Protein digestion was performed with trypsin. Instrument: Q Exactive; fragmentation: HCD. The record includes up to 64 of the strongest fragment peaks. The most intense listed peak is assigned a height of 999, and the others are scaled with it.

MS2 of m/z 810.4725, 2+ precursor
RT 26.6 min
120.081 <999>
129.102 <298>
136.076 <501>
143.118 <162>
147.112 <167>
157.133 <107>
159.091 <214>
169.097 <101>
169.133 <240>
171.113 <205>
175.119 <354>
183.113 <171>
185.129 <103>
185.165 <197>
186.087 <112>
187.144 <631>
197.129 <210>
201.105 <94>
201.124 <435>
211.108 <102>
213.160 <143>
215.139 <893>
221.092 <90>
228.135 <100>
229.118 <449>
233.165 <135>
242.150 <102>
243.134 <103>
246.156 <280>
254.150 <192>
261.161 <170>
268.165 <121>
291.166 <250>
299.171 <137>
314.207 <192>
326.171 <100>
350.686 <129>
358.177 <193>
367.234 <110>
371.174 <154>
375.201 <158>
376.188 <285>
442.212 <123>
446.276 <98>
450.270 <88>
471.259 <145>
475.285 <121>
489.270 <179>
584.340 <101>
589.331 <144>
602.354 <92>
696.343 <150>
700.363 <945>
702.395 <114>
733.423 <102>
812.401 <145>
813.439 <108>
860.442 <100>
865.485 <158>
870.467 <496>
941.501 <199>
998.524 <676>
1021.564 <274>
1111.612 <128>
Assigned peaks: b_2 at 215.139 | a_2 at 187.144 | Imm-Y at 136.076 | y_1-H2O at 129.102 | y_10 at 1021.564 | y_3 at 291.166 | b_2-H2O at 197.129 | b_3 at 314.207 | y_1 at 147.112 | y_8 at 865.485 | y_6 at 589.331 | LNA internal at 299.171 | y_5 at 475.285 | b_4-H2O at 367.234
Call: TLVATLGVYLNALSGK
Conf.: 99%
Theoretical neutral mass: 1618.9294 Da; Precursor error: +0.6 ppm; Intensity explained: 28%; Bond coverage: 8 of 15; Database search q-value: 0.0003; Observed mass: 1618.930 Da